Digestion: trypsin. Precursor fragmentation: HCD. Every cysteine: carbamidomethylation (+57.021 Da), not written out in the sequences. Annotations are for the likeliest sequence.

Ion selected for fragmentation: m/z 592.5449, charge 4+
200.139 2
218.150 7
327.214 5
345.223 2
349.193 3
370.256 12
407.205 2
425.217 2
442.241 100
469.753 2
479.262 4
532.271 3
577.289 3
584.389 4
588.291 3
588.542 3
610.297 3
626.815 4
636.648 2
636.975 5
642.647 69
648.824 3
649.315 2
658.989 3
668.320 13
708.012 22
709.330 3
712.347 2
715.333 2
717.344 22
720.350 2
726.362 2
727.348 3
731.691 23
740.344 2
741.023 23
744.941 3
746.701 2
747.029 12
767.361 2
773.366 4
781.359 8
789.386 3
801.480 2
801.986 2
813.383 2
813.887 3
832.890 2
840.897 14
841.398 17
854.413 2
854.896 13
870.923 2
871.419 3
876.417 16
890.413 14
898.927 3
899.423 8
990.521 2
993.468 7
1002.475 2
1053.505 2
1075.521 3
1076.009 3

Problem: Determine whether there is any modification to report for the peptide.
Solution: None to report.

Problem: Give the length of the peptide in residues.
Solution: Residues: 20.

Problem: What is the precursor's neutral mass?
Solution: Evaluating 4 × (m/z − 1.00728) gives 2366.150 Da.

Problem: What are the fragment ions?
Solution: 218.150 is y2, 479.262 is y5, 610.297 is y6, 773.366 is y7, 715.333 is y12 2+, 642.647 is y16 3+, 327.214 is b3, 442.241 is b4, 469.753 is b8 2+, 626.815 is b11 2+, 532.271 is b13 3+, 649.315 is b16 3+, 668.320 is b17 3+, 1075.521 is b18 2+, 717.344 is b18 3+, 741.023 is b19 3+, 200.139 is y2-H2O, 813.383 is y14-NH3 2+, 425.217 is b4-NH3, 789.386 is b13-NH3 2+, 870.923 is b14-NH3 2+, 993.468 is b17-NH3 2+, 588.291 is precursor-NH3 4+, 577.289 is internal AWRY, 740.344 is internal PWGRNE, 588.542 is precursor-NH3 4+ iso1, 813.887 is y14-NH3 2+ iso1, 871.419 is b14-NH3 2+ iso1

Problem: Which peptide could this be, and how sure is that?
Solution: GLRDPWGRNEAWRYMGGFAK
Reliability: near certain, 99%

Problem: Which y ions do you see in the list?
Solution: y2, y5, y6, y7, y12 and y16.